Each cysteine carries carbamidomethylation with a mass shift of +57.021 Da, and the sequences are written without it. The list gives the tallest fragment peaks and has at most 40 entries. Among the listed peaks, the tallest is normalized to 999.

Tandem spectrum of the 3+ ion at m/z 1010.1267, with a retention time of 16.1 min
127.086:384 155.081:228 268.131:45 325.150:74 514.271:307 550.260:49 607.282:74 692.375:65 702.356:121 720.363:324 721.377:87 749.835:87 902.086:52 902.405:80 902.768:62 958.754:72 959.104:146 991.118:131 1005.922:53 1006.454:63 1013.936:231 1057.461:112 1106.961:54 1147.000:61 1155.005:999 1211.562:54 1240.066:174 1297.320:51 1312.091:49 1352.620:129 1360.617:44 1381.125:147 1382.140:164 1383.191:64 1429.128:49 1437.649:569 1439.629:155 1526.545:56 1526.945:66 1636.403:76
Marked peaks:
* 514.271 = y5
* 1057.461 = y11
* 749.835 = y15++
* 1013.936 = y21++
* 1155.005 = y24++
* 1240.066 = y26++
* 1352.620 = y28++
* 1381.125 = y29++
* 1437.649 = y30++
* 991.118 = y31+++
* 155.081 = b2
* 268.131 = b3
* 325.150 = b4
* 550.260 = b6
* 607.282 = b7
* 720.363 = b8
* 1429.128 = y30-NH3++
* 702.356 = b8-H2O
* 1006.454 = b22-NH3++
* 127.086 = a2
* 692.375 = a8
Sequences that fit: {"GPP[+15.9949]GPQGLPGQP[+15.9949]GTAGEP[+15.9949]GRDGNP[+15.9949]GSDGQPGR": "tentative"}

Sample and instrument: For digestion, trypsin was used. Measurements were performed with LTQ Orbitrap Velos as the instrument.